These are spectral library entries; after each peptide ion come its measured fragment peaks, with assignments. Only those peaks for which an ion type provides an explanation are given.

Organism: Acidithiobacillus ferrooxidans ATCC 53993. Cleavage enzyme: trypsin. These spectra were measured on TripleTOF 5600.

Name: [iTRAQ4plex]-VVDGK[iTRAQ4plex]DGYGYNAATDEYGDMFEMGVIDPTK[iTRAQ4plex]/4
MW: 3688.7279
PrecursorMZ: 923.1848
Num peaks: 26
120.0814 11 imm(F)
136.0756 8 imm(Y)
145.1098 9 whole tag
244.1746 5 b1
291.2140 22 y1
392.2591 17 y2
458.2791 16 b3
489.3110 100 y3
604.3362 15 y4
717.4236 14 y5
787.4943 7 b5
873.5108 15 y7
902.5251 6 b6
959.5312 5 b7
1004.5433 7 y8
1094.6003 6 a8
1122.5919 11 b8
1179.6075 19 b9
1314.6863 6 a10
1342.6738 9 b10
1456.7161 27 b11
1527.7518 22 b12
1598.8105 6 b13
1814.8414 15 b15
1943.8958 16 b16
2278.9993 19 b19
Probability: 99%

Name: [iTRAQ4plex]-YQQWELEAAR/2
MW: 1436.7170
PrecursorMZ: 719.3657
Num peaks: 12
317.1959 17 y3
436.2299 21 b2
559.3235 26 y5
564.2858 21 b3
688.3580 22 y6
874.4394 41 y7
879.4111 26 b5
985.4632 18 y8-NH3
1002.4960 27 y8
1113.5250 25 y9-NH3
1130.5709 64 y9
1437.7118 100 parent
Probability: 99%